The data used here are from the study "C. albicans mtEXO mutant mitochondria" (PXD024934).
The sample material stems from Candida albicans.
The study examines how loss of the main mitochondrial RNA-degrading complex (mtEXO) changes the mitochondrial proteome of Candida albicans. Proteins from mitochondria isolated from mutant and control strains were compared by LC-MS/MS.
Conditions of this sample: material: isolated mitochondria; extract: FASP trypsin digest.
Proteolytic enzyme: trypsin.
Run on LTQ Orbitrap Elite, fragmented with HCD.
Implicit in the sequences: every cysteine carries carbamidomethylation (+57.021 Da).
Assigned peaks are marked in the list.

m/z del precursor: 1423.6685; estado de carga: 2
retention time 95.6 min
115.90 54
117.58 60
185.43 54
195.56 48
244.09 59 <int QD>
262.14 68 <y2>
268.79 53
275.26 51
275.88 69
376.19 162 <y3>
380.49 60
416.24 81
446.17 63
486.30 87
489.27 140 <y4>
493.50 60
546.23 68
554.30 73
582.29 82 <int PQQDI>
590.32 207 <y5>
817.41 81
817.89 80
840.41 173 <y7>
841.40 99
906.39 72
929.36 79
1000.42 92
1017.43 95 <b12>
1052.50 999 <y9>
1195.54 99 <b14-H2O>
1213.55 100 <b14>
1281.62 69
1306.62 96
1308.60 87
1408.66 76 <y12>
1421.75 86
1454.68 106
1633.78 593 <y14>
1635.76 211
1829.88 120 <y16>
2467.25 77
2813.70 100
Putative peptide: AIMGAGEGGSDAPVPQQDIPDSYTLNDK
Conf.: 90%
PTMs: none | Elemental formula: C120H188N32O46S | Protein: Glycolipid 2-alpha-mannosyltransferase 1 (MNT1, Q00310) | Position in protein: 81-108 | Species: Candida albicans | Observed mass: 2845.322 Da | Order taken from the database: A1-A12, P13-V14, P15-Q16, Q17-I19, P20-D21, S22-Y23, D27-K28